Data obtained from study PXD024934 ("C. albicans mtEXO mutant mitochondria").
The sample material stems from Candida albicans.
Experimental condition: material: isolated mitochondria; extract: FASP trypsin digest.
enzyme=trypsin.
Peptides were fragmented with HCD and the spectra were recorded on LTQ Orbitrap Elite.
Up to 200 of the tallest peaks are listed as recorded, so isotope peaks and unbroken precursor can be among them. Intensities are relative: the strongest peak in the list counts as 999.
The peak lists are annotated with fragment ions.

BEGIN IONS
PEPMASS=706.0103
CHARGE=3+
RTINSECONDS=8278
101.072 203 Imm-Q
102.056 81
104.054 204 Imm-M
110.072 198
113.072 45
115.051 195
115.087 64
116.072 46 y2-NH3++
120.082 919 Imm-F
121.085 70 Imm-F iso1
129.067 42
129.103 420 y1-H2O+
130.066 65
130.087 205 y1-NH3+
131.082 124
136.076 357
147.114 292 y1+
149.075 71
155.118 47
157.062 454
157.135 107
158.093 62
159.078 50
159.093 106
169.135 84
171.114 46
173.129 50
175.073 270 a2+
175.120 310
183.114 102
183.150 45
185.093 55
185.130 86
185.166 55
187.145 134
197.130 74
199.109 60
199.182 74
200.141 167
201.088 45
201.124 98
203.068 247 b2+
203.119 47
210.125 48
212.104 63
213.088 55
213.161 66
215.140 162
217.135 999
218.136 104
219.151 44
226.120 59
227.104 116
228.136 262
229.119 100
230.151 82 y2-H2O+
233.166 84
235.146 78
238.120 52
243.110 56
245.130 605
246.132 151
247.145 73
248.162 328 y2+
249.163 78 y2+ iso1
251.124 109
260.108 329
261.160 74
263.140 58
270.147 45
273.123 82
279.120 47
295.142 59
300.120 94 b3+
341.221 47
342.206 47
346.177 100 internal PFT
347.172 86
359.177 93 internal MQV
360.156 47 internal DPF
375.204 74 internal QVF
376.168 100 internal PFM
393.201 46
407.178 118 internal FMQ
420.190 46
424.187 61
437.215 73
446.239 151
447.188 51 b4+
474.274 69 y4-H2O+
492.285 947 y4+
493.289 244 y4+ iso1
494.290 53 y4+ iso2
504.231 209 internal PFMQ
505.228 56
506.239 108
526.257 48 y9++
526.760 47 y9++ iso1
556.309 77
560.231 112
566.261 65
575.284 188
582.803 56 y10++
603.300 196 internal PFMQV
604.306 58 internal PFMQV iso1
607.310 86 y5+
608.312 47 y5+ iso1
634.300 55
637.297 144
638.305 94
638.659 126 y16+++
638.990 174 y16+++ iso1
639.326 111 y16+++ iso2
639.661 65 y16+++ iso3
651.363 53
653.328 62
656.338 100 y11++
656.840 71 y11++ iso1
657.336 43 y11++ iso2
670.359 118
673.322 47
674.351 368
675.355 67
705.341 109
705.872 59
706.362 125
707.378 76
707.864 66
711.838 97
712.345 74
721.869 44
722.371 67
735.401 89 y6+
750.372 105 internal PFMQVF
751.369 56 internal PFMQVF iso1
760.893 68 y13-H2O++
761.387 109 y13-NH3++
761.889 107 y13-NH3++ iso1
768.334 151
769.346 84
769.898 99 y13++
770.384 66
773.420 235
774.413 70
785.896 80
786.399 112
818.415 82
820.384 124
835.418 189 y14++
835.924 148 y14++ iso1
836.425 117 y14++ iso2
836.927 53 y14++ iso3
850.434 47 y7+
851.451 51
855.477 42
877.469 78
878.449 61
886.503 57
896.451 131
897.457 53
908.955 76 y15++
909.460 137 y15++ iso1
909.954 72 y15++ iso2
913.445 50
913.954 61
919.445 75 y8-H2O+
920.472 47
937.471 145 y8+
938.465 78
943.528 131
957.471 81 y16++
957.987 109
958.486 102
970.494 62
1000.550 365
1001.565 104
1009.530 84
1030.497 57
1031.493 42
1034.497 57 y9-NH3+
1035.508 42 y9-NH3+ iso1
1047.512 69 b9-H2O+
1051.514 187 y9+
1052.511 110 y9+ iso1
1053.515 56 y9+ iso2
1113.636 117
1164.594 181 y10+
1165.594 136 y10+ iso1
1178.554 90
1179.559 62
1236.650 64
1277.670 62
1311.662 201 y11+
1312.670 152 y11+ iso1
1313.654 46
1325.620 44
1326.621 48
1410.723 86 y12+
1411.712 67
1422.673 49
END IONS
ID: SDPFMQVFLNSDKDPFTK - 99%
Modifications: none
Molecular formula: C96H142N22O30S
Precursor error: +5.1 ppm
Share of listed intensity explained: 41%
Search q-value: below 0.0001
Observed mass: 2115.009 Da
Order not fixed by the main ion series: S1-D2, P15-F16